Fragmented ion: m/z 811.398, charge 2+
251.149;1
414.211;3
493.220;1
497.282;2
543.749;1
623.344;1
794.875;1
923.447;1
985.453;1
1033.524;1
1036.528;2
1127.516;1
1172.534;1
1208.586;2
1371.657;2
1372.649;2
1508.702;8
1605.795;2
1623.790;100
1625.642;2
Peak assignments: 251.15 is b2; 414.21 is b3; 923.45 is y8; 1036.53 is y9; 1208.59 is y11; 1371.66 is y12; 1372.65 is y12 iso1; 1508.70 is y13
Candidates, best first: {"LHYGDLTDSTC(+57.02)LVK": "90%"}
Chemical formula: C70H112N18O24S | Calculated monoisotopic mass: 1620.7818 Da | Explained intensity: 16% | Source protein: GDP-mannose 4,6 dehydratase (Gmds, Q8K0C9) | Protein positions: 82-95 | Taxon: Mus musculus | Measured neutral mass: 1620.781 Da | Order not shown by the fragments: G4-D5, T7-K14

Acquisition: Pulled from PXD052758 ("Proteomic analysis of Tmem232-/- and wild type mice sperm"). Sample origin: Mus musculus. Conditions of this sample: material: sperm from caudal epididymis; time: 8 weeks old; multiplexed genotypes: Tmem232 knockout and wild type. Cleavage enzyme: trypsin. Acquisition was done on timsTOF Pro. Charge deconvolution was applied to those fragments whose charge was readable.